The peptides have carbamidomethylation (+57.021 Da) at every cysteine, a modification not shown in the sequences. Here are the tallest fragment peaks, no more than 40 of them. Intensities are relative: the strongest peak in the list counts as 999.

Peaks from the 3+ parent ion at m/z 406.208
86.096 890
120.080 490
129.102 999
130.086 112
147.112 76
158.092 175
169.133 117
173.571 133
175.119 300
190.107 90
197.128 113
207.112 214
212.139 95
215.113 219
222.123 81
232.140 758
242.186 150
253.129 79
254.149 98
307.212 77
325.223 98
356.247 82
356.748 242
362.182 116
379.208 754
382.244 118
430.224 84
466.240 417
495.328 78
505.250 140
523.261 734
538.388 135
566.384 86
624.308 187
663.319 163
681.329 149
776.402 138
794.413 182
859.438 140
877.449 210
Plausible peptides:
  IKT[+79.9663]LGTGSFGR, 0.98
Modified residues: phosphorylation on T3; Calculated monoisotopic mass: 1215.6013 Da; Intensity explained: 68%; Order not shown by the fragments: I1-K2
Fragment matches: y1 (175.119) | y2 (232.140) | y3 (379.208) | y3++ (190.107) | y4 (466.240) | y5 (523.261) | y6 (624.308) | y7 (681.329) | y8 (794.413) | b2 (242.186) | y1-NH3 (158.092) | y2-NH3 (215.113) | y3-NH3 (362.182) | y5-H2O (505.250) | y5-H2O++ (253.129) | y7-H2O (663.319) | y8-H2O (776.402) | y9-H3PO4 (877.449) | b3-H3PO4 (325.223) | b5-H3PO4 (495.328) | immonium L/I (86.096) | immonium F (120.080)

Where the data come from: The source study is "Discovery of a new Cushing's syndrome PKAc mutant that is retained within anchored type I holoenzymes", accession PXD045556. The study covers Escherichia coli and Homo sapiens. Experimental condition: material: purified recombinant PKA catalytic subunit; genotype: PKAc W196G; method: nano-LC C18, Orbitrap Fusion, HCD DDA.